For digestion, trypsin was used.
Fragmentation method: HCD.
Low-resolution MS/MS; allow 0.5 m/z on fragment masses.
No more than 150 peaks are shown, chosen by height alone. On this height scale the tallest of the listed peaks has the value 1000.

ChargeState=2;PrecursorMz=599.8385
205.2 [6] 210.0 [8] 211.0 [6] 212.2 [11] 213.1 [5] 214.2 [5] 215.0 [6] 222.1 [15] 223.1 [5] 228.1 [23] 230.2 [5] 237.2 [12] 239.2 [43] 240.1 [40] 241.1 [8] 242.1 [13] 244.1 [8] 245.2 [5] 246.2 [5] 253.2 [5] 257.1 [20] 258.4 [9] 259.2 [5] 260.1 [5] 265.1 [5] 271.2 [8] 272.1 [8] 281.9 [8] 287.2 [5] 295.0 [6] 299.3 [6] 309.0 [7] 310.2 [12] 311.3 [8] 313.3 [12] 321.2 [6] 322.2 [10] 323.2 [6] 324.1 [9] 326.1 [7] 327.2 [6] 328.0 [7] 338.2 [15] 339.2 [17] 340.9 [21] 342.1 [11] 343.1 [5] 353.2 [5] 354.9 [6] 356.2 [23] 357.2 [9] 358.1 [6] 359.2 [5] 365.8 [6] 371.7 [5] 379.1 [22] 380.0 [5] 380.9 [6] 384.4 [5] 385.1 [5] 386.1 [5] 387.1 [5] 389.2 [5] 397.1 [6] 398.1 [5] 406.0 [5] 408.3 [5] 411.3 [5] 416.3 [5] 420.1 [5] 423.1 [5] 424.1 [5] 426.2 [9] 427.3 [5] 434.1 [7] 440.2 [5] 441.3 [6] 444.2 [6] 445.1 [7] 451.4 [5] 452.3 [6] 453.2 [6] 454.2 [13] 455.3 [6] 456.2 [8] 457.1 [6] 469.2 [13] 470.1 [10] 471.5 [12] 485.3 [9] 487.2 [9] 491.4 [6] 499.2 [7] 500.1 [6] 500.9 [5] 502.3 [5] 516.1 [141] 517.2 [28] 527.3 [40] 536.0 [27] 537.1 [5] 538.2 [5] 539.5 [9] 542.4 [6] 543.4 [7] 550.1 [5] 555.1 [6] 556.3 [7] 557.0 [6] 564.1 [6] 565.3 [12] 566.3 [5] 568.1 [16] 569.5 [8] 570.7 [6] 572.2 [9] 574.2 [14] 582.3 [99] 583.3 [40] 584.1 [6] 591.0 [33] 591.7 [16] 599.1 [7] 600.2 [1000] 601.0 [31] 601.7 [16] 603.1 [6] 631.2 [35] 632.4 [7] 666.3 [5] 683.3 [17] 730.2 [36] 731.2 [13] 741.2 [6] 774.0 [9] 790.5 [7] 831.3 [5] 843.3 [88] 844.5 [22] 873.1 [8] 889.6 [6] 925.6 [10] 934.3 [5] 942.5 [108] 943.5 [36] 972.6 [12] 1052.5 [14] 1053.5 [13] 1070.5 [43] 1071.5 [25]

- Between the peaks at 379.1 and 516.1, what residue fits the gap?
  The interval measures 137.0 and matches histidine (H), residue mass 137.1.

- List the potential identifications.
  1) KQVLVDHGFR, 99%

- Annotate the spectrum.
  y4 = 516.1, y8 = 942.5, y7 = 843.3, y9 = 1070.5, b2-H2O = 239.2, y6 = 730.2, y8 isotope = 943.5, y5 = 631.2, precursor-H2O²⁺ = 591.0, y4 isotope = 517.2, y9 isotope = 1071.5, b3 = 356.2, y3 = 379.1, y7 isotope = 844.5, b2 = 257.1, b3-NH3 = 339.2, b6 = 683.3, b3-H2O = 338.2, y9-H2O = 1052.5, y6 isotope = 731.2, b4 = 469.2, y2 = 322.2, y4-NH3 = 499.2, b4-NH3 = 452.3, b6-NH3 = 666.3, y3 isotope = 380.0

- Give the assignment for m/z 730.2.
  m/z 730.2 corresponds to y6, i.e. the last 6 residues (VDHGFR), charge 1+.

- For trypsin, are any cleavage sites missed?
  Yes, 1: after K1.